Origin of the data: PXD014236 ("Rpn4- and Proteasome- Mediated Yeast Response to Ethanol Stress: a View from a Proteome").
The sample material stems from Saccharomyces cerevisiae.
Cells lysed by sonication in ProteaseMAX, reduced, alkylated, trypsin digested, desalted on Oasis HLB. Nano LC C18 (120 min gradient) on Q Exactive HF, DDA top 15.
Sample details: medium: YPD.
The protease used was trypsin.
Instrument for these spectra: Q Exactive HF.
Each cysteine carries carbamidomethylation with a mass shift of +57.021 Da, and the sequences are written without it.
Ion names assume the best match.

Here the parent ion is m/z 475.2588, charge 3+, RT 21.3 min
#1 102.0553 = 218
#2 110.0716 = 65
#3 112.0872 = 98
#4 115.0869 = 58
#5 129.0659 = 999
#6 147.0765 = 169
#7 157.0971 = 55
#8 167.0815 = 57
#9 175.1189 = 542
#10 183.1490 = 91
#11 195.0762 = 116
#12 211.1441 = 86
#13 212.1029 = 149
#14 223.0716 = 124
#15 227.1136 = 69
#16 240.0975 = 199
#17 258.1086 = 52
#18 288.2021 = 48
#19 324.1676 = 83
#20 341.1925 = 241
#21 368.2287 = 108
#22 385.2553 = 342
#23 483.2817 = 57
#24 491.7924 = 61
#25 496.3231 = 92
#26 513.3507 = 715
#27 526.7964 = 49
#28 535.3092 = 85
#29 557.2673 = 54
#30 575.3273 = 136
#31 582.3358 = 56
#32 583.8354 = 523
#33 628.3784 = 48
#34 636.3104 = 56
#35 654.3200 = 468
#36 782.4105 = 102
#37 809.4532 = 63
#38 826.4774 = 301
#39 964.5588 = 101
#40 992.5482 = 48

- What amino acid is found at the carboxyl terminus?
  Arginine (R).

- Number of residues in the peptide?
  12 residues.

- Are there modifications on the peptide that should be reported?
  Negative.

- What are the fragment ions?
  175.1189 [y1 +R]; 288.2021 [y2 +L]; 385.2553 [y3 +P]; 513.3507 [y4 +K]; 628.3784 [y5 +D]; 826.4774 [y7 +PT]; 491.7924 [y8^2+ +R]; 535.3092 [y9^2+ +S]; 583.8354 [y10^2+ +P]; 258.1086 [b2 +EQ]; 368.2287 [y3-NH3]; 496.3231 [y4-NH3]; 809.4532 [y7-NH3]; 483.2817 [y8-NH3^2+]; 526.7964 [y9-NH3^2+]; 575.3273 [y10-NH3^2+]; 240.0975 [b2-H2O]; 102.0553 [a1]; 183.1490 [int PL-CO]; 211.1441 [int PL]; 341.1925 [int PSR]; 654.3200 [int PSRPTD]; 112.0872 [imm(R-NH3)]

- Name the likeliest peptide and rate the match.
  1. EQPSRPTDKPLR (confident)

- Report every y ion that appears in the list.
  y1, y2, y3, y4, y5, y7, y8, y9 and y10.